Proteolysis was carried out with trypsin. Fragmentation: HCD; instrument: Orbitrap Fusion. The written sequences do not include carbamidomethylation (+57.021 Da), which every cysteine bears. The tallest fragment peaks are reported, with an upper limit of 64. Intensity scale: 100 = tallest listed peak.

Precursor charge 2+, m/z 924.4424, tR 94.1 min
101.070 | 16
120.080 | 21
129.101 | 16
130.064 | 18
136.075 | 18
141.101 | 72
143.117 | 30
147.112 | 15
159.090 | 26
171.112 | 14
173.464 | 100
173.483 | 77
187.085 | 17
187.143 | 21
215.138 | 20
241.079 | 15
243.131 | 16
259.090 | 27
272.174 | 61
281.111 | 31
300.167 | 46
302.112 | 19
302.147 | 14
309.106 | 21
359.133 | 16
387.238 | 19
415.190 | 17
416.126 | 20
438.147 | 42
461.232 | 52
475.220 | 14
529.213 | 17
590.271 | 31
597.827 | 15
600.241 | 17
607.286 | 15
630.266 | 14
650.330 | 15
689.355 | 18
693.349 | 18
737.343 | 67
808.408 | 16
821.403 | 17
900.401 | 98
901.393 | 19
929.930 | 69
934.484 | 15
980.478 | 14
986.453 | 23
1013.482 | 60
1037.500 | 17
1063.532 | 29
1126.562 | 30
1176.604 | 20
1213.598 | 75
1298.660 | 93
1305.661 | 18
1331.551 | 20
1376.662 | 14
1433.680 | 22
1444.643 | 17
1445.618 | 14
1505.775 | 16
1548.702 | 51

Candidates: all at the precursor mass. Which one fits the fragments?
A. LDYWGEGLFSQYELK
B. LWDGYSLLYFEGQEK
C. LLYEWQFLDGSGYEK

LWDGYSLLYFEGQEK, choice B. Matched fragment ions of the b and y series: 2 for A, 13 for B and 2 for C.

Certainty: 0.99
Peaks accounted for: 101.070: immonium Q, 120.080: immonium F, 129.101: y1-H2O, 136.075: immonium Y, 147.112: y1, 159.090: immonium W, 272.174: a2, 300.167: b2, 359.133: int. WDG, 415.190: b3, 461.232: y4, 590.271: y5, 737.343: y6, 900.401: y7, 1013.482: y8, 1126.562: y9, 1213.598: y10, 1376.662: y11, 1433.680: y12, 1548.702: y13
Another precursor seems to contribute: TLQSLEIELQSQLSMK [z=2] - 215.138: b2, 693.349: y6, 1063.532: y9, 1305.661: y11, 1505.775: y13